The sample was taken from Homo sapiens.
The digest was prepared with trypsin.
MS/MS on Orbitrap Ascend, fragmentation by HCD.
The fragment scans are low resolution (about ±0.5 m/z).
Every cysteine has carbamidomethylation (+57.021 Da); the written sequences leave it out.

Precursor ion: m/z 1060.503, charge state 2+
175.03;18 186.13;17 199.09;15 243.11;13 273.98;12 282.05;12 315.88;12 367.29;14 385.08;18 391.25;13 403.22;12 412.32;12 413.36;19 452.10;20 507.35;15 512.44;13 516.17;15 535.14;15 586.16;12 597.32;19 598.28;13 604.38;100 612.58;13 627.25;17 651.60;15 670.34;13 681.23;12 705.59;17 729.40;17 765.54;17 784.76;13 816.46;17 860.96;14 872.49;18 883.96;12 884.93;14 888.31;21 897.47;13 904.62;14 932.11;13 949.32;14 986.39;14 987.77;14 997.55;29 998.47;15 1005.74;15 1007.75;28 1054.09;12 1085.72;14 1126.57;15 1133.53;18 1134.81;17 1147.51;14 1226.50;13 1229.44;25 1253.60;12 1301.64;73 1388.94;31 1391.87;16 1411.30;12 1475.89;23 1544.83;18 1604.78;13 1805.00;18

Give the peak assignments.
mz,ion
604.38,y5
1301.64,y11
1388.94,y12
1229.44,b11
1475.89,y13
385.08,b3-H2O
1805.00,y16
1133.53,y9
627.25,b5-H2O
705.59,y6
507.35,y4
651.60,y11 2+
516.17,b4
1005.74,y8
1604.78,y14
282.05,y2
403.22,b3

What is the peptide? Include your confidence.
EWSLESSPAQNWTPPQPR[+10.0083]
How sure: confident, 99%